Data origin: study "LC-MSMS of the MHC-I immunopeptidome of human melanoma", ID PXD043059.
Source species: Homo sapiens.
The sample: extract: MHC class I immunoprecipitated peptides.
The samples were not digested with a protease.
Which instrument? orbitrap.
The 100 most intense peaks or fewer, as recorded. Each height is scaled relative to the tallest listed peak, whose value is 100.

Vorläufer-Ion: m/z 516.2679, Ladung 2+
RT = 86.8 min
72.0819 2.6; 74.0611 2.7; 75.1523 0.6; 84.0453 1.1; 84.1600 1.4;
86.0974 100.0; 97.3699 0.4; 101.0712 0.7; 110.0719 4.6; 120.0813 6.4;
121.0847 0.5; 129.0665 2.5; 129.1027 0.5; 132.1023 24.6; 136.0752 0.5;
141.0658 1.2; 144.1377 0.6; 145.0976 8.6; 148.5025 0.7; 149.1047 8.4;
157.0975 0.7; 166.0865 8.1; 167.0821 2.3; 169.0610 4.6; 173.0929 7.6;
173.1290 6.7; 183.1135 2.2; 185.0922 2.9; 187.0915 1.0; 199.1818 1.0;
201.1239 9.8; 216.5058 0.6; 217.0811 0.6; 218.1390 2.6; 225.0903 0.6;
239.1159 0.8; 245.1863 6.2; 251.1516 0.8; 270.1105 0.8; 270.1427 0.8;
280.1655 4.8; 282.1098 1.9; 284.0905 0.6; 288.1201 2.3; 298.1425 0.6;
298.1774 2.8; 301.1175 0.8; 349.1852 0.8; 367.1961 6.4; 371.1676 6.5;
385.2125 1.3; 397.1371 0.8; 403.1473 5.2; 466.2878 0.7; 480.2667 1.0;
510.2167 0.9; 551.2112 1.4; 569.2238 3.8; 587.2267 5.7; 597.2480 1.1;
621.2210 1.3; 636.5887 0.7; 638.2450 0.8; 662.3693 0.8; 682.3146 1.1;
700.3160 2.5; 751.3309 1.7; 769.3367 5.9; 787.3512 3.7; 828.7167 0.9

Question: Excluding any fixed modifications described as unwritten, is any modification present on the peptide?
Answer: No, there is none to report.

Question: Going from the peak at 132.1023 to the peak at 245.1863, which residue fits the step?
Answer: The gap equals 113.0840 and corresponds to leucine or isoleucine (L/I), which has a residue mass of 113.0841.

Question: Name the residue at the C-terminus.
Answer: It is leucine or isoleucine (L/I).

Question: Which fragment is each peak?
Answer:
m/z 74.0611: a1
m/z 86.0974: imm(L/I)
m/z 132.1023: y1
m/z 145.0976: a2
m/z 157.0975: internal PS-CO
m/z 167.0821: internal PS-H2O
m/z 173.0929: b2
m/z 173.1290: internal SL-CO
m/z 183.1135: internal SL-H2O
m/z 185.0922: internal PS
m/z 201.1239: internal SL
m/z 245.1863: y2
m/z 270.1105: b3-H2O
m/z 280.1655: internal PSL-H2O
m/z 288.1201: b3
m/z 298.1774: internal PSL
m/z 385.2125: internal PSLS
m/z 403.1473: b4
m/z 569.2238: b6-H2O
m/z 587.2267: b6
m/z 700.3160: b7
m/z 769.3367: b8-H2O
m/z 787.3512: b8

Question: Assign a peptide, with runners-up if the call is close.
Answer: TADDPSLSLI
Confidence: 0.99

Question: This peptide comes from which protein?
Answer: Dolichyl-diphosphooligosaccharide--protein glycosyltransferase 48 kDa subunit (DDOST, P39656), residues 78 to 87.

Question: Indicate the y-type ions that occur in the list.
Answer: y1 and y2.